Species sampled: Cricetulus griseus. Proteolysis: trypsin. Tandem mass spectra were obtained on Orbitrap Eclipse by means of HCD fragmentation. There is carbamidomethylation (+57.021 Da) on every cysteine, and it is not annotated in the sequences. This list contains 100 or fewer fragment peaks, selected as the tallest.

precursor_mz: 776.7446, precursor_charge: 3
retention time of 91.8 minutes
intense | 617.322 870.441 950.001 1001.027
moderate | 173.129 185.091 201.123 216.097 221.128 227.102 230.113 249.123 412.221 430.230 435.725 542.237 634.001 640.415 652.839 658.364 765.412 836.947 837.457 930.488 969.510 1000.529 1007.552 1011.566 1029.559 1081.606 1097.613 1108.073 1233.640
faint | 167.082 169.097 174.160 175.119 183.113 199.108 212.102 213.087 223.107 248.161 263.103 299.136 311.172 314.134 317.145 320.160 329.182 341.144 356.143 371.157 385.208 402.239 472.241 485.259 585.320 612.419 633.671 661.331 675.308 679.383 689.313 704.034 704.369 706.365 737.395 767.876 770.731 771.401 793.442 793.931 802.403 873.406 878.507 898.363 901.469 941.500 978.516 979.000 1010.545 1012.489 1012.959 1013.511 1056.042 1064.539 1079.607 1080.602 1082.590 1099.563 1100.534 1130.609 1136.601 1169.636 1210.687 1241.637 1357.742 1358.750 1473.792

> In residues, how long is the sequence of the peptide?
22 residues long.

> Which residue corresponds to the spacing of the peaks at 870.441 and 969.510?
The distance between the peaks is 99.069, which fits the residue mass of valine (V), 99.068.

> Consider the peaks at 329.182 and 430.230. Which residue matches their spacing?
The distance between the peaks is 101.048, which fits the residue mass of threonine (T), 101.048.

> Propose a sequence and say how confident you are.
LSQTPESLDFLKVPDQGAAGVR (99%)

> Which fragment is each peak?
[(175.12, "y1"), (658.36, "y7"), (870.44, "y9"), (435.73, "y9++"), (969.51, "y10"), (485.26, "y10++"), (1097.61, "y11"), (1210.69, "y12"), (1357.74, "y13"), (679.38, "y13++"), (793.44, "y15++"), (836.95, "y16++"), (901.47, "y17++"), (950.00, "y18++"), (1000.53, "y19++"), (1108.07, "y21++"), (201.12, "b2"), (329.18, "b3"), (430.23, "b4"), (1079.61, "y11-H2O"), (941.50, "y18-NH3++"), (1056.04, "y20-NH3++"), (1099.56, "y21-NH3++"), (183.11, "b2-H2O"), (311.17, "b3-H2O"), (412.22, "b4-H2O"), (1100.53, "b10-H2O"), (173.13, "a2"), (770.73, "parent-H2O+++"), (185.09, "internal-PD-CO"), (199.11, "internal-TP"), (212.10, "internal-QT-H2O"), (213.09, "internal-PD"), (216.10, "internal-SQ"), (227.10, "internal-PE"), (230.11, "internal-QT"), (263.10, "internal-DF"), (299.14, "internal-SQT-H2O"), (314.13, "internal-PES"), (317.15, "internal-SQT"), (341.14, "internal-PDQ"), (689.31, "internal-PESLDF"), (1001.03, "y19++ isotope"), (1358.75, "y13 isotope")]

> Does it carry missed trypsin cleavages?
Total missed: 1 (after K12).

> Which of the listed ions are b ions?
b2, b3 and b4.